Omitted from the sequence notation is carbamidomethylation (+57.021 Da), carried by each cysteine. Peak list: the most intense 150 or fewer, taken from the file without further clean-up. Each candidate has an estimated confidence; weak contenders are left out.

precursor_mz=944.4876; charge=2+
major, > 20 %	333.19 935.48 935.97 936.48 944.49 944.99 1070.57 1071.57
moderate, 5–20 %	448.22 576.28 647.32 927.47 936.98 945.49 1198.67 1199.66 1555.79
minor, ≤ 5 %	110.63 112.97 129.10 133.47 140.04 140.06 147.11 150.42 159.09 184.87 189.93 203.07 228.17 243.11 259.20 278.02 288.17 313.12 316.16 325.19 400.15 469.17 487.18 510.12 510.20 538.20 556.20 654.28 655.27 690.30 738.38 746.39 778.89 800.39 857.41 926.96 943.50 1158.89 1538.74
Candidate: QNSSSSVKPVQVAGADWK, confident, 99%
Modified residues: none
Precursor error: +6.4 ppm
Matched intensity: 89%
Bonds covered: 9 of 17
Measured neutral mass: 1886.961 Da
Residues whose order the peaks leave open: Q1-N2, S3-V7, P9-Q11, G14-A15
Matched peaks: y1-H2O at 129.10, y1 at 147.11, imm. W at 159.09, internal-VK at 228.17, b2 at 243.11, b3-NH3 at 313.12, y2-NH3 at 316.16, internal-PVQ at 325.19, y2 at 333.19, b4-NH3 at 400.15, y3 at 448.22, b5-NH3 at 487.18, y5 at 576.28, y6 at 647.32, b7 at 690.30, y7 at 746.39, b8-H2O at 800.39, y8-NH3 at 857.41, p-H2O^2 at 935.48, p-NH3^2 at 935.97, p-NH3^2+i at 936.48, p-NH3^2+2i at 936.98, p^2 at 944.49, p^2+i at 944.99, p^2+2i at 945.49, y10 at 1070.57, y10+i at 1071.57, y11 at 1198.67, y11+i at 1199.66, b16-NH3 at 1538.74, b16 at 1555.79

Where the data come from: Organism of origin: Homo sapiens. Peptides were generated by digestion with trypsin. Fragmentation: HCD.